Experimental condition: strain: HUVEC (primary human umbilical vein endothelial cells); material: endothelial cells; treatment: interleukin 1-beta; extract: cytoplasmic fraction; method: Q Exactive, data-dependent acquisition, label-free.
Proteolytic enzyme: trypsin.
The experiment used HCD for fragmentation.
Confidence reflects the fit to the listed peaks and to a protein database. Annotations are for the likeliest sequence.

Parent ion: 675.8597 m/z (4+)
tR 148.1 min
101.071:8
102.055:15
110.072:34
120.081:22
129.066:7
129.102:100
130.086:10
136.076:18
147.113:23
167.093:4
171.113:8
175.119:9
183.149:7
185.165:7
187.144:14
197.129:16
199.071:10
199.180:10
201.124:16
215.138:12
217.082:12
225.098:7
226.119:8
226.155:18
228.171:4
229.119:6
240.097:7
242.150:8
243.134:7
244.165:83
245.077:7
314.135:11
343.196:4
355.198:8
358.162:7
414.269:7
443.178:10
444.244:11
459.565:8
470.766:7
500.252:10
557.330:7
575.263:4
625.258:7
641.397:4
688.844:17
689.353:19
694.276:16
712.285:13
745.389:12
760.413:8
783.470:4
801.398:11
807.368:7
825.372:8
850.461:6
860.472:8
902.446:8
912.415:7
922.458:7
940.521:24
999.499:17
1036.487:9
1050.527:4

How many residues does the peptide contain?
The peptide has 23 residues.

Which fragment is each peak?
147.113,y1 +K
244.165,y2 +P
444.244,y4 +AE
557.330,y5 +L
902.446,y8 +TDE
999.499,y9 +P
500.252,y9 2+
228.171,b2 +VK
343.196,b3 +D
801.398,b7
688.844,b11 2+
459.565,b11 3+
745.389,b12 2+ +L
129.102,y1-H2O
130.086,y1-NH3
226.155,y2-H2O
355.198,y3-H2O
314.135,internal PTD
358.162,internal DEL
443.178,internal PTDE
102.055,E immonium
110.072,H immonium
120.081,F immonium
136.076,Y immonium

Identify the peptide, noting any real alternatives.
  VKDLDTEKYFHLVLPTDELAEPK (0.99)

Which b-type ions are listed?
b2, b3, b7, b11 and b12.

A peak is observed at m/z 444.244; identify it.
At m/z 444.244 the ion is y4, which denotes the last 4 residues (AEPK), charge 1+.